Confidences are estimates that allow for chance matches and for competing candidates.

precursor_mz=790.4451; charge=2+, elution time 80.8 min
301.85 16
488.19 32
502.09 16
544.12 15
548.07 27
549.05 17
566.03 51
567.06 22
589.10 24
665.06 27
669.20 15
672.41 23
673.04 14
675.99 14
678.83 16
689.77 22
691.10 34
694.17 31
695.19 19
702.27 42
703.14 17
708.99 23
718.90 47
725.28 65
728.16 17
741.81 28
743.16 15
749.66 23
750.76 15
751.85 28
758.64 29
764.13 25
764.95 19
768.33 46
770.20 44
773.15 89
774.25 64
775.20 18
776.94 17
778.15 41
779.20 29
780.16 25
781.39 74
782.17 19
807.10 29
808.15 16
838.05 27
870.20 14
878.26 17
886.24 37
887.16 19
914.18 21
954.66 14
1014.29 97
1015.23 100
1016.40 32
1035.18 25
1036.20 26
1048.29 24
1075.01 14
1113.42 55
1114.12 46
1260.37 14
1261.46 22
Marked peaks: {"y4": 488.19, "y5": 589.10, "y6": 702.27, "y7": 773.15, "y8": 886.24, "y10": 1014.29, "y11": 1113.42, "y12": 1260.37, "b5": 566.03, "b7": 694.17, "b8": 807.10, "b9": 878.26, "b3-H2O": 301.85, "b5-H2O": 548.07, "b7-H2O": 675.99, "p-H2O(2+)": 781.39, "b5+i": 567.06, "y6+i": 703.14, "b8+i": 808.15, "y8+i": 887.16}
Putative peptide: M(ox)ATFVGAIAITDLIK
ID confidence: 0.99
Modifications: oxidation on M1
Formula: C72H122N16O21S
Precursor error: +4.1 ppm
Matched intensity: 37%
Backbone bonds with an ion: 8 of 14
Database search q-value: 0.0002
Observed mass: 1578.876 Da
Order not fixed by the main ion series: M1-T3, G6-A7, D12-K15

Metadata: The proteins had been digested by trypsin. Acquired with CID fragmentation. Fragments were measured at unit resolution, so match them within 0.5 m/z.